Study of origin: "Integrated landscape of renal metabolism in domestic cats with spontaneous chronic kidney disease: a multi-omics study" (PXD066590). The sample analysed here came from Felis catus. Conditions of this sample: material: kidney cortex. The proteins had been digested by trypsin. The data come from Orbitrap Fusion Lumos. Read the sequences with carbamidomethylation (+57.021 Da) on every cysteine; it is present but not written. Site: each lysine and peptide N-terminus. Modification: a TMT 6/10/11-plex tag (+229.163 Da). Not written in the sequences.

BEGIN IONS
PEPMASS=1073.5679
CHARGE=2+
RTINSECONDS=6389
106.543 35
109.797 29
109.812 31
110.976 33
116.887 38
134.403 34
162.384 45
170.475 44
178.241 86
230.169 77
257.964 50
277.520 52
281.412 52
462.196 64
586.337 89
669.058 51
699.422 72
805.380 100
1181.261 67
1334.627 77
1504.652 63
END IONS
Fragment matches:
| m/z | ion |
|---|---|
| 230.169 | tag ion |
| 586.337 | b3 |
| 699.422 | b4 |
| 805.380 | y9 |
| 1334.627 | y15 |
Candidate peptides:
1. NLELLGGTVTNPGGSGTSSR [60%]
Observed mass: 2145.121 Da